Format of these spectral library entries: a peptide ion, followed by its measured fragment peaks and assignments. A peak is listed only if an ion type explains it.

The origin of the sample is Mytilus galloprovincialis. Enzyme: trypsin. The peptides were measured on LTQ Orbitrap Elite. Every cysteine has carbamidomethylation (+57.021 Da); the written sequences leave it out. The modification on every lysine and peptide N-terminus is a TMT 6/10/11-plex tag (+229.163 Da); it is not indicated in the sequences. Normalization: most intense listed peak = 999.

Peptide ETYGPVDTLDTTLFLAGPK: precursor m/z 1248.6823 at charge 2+
* [230.170,999] = intact tag
* [312.155,272] = int. PVD
* [331.218,240] = a1
* [359.212,615] = b1
* [376.274,171] = y1
* [413.203,124] = int. PVDT
* [432.265,195] = a2
* [460.260,527] = b2
* [473.328,473] = y2
* [530.348,752] = y3
* [595.329,336] = a3
* [601.386,334] = y4
* [623.322,439] = b3
* [680.344,890] = b4
* [714.468,200] = y5
* [848.466,239] = a6
* [876.463,146] = b6
* [991.491,758] = b7
* [1092.536,331] = b8
* [1320.642,407] = b10
Probability correct: 99%

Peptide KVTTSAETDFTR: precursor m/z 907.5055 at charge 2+
* [120.080,137] = F immonium
* [158.092,117] = y1-NH3
* [175.119,539] = y1
* [230.170,827] = intact tag
* [259.139,200] = y2-NH3
* [423.234,999] = y3
* [538.261,97] = y4
* [559.431,193] = a1
* [587.427,522] = b1
* [639.307,302] = y5
* [926.420,91] = y8
* [975.621,109] = b5
* [1128.512,120] = y10
* [1175.698,278] = b7
* [1227.581,209] = y11
* [1391.774,701] = b9
* [1814.000,700] = prec
Probability correct: 99%

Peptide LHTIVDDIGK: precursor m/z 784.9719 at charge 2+
* [110.071,176] = H immonium
* [230.170,999] = intact tag
* [315.259,283] = a1
* [343.253,350] = b1
* [352.197,39] = int. HTI
* [376.275,115] = y1
* [433.296,198] = y2
* [452.317,76] = a2
* [480.312,229] = b2
* [546.380,219] = y3
* [553.364,77] = a3
* [563.349,50] = b3-H2O
* [581.359,235] = b3
* [661.407,124] = y4
* [666.449,44] = a4
* [694.442,91] = b4
* [776.434,171] = y5
* [793.510,52] = b5
* [875.501,154] = y6
* [908.540,46] = b6
* [988.584,109] = y7
* [1023.564,104] = b7
* [1089.631,115] = y8
* [1568.932,41] = prec
Probability correct: 99%

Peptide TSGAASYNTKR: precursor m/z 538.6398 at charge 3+
* [136.076,636] = Y immonium
* [175.119,453] = y1
* [216.098,107] = int. SGA
* [230.170,999] = intact tag
* [287.135,137] = int. SGAA
* [303.223,127] = a1
* [331.219,123] = b1
* [475.271,324] = b3
* [518.313,233] = a4
* [546.308,714] = b4
* [589.352,103] = a5
* [616.396,145] = y3-NH3
* [617.346,524] = b5
* [686.368,167] = b6-H2O
* [704.378,503] = b6
* [730.441,180] = y4-NH3
* [893.500,112] = y5-NH3
* [997.553,130] = y6
Probability correct: 99%